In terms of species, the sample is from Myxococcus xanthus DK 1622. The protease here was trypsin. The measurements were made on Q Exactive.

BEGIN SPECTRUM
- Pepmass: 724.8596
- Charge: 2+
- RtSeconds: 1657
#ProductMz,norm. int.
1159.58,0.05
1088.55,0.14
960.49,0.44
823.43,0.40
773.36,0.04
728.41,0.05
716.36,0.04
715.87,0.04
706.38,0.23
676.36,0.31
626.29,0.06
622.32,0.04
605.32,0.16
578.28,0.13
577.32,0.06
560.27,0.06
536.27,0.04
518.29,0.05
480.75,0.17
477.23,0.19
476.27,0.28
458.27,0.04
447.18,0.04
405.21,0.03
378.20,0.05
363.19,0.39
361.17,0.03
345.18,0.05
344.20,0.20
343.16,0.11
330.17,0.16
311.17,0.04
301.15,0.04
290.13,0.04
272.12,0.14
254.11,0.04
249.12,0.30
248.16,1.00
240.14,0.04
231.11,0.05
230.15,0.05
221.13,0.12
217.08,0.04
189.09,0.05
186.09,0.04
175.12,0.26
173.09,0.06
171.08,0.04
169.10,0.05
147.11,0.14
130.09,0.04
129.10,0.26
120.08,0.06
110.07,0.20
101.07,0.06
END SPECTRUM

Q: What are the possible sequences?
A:
* TSTAQHFASLTER: 0.99

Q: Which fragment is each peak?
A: 101.07 (Imm-Q), 110.07 (Imm-H), 120.08 (Imm-F), 171.08 (b_2-H2O+), 173.09 (internal-TA), 175.12 (y_1+), 189.09 (b_2+), 272.12 (b_3-H2O+), 290.13 (b_3+), 301.15 (internal-TAQ), 330.17 (y_6-NH3++), 343.16 (b_4-H2O+), 361.17 (b_4+), 405.21 (y_3+), 480.75 (y_8++), 518.29 (y_4+), 605.32 (y_5+), 626.29 (b_6+), 676.36 (y_6+), 773.36 (b_7+), 823.43 (y_7+), 960.49 (y_8+), 1088.55 (y_9+), 1159.58 (y_10+)

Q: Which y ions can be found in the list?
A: y1, y3, y4, y5, y6, y7, y8, y9 and y10.

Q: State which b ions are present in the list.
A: b2, b3, b4, b6 and b7.